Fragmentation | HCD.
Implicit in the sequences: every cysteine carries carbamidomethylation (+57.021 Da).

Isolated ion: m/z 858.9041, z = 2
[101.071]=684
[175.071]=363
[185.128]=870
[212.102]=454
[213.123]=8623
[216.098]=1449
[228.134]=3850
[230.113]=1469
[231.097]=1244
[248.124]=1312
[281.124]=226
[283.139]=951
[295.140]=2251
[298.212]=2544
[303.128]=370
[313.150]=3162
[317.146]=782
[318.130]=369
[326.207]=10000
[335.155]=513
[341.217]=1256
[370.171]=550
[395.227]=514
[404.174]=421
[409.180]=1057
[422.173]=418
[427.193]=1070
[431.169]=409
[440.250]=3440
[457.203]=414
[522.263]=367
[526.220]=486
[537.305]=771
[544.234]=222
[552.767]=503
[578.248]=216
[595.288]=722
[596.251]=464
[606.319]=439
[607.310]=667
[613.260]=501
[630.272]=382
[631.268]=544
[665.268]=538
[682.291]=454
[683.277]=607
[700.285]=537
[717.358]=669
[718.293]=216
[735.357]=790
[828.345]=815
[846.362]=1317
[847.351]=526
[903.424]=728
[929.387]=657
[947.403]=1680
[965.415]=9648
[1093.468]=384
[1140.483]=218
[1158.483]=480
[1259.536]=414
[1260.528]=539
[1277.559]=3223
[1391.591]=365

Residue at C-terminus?
The residue is threonine (T).

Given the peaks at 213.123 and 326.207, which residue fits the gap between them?
The peaks are 113.084 apart, matching leucine or isoleucine (L/I) with residue mass 113.084.

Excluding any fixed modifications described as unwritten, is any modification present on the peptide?
Yes, it has acetylation on the N-terminus.

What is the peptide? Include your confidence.
(ac)-GILNPSQPGQSSSSSQT
Probability correct: 99%

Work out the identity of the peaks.
248.124 (y2), 335.155 (y3), 596.251 (y6), 683.277 (y7), 965.415 (y10), 1093.468 (y11), 1277.559 (y13), 1391.591 (y14), 213.123 (b2), 326.207 (b3), 440.250 (b4), 537.305 (b5), 230.113 (y2-H2O), 231.097 (y2-NH3), 317.146 (y3-H2O), 318.130 (y3-NH3), 404.174 (y4-H2O), 665.268 (y7-H2O), 947.403 (y10-H2O), 1259.536 (y13-H2O), 1260.528 (y13-NH3), 606.319 (b6-H2O), 607.310 (b6-NH3), 185.128 (a2), 298.212 (a3), 175.071 (int SS), 212.102 (int NP), 216.098 (int SQ), 228.134 (int LN), 283.139 (int QPG), 295.140 (int PSQ-H2O), 303.128 (int QSS), 313.150 (int PSQ), 341.217 (int ILN), 370.171 (int SQPG), 427.193 (int NPSQ), 457.203 (int PGQSS), 544.234 (int PGQSSS), 101.071 (immonium Q)

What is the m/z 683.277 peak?
The ion y7 accounts for m/z 683.277: the last 7 residues (SSSSSQT), charge 1+.

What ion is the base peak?
That peak, m/z 326.207, is b3: the first 3 residues (GIL), charge 1+.

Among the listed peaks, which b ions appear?
b2, b3, b4 and b5.